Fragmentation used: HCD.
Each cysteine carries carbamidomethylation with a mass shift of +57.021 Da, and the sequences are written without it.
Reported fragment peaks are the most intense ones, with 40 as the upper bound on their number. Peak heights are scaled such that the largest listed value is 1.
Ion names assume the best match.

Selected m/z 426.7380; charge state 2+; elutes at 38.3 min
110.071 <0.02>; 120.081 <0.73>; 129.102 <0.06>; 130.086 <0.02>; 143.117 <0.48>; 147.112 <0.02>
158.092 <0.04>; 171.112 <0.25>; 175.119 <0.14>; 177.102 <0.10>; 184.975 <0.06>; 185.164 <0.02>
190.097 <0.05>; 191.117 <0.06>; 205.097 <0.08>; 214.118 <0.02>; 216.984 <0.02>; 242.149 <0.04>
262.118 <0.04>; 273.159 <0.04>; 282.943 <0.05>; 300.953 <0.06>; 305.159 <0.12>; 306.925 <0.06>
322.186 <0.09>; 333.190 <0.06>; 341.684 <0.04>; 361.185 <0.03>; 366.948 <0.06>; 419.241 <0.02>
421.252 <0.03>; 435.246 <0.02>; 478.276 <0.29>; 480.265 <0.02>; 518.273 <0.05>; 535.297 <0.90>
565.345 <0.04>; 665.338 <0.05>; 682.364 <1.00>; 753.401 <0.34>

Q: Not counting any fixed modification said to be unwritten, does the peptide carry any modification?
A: No, none.

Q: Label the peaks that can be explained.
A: 175.12: y1 +R, 322.19: y2 +F, 421.25: y3 +V, 478.28: y4 +G, 535.30: y5 +G, 682.36: y6 +F, 341.68: y6++, 753.40: y7 +A, 171.11: b2 +VA, 158.09: y1-NH3, 305.16: y2-NH3, 518.27: y5-NH3, 665.34: y6-NH3, 143.12: a2, 177.10: int FG-CO, 205.10: int FG, 214.12: int GGV, 262.12: int FGG, 361.19: int FGGV, 120.08: Imm-F

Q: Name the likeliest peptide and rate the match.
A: VAFGGVFR [confident]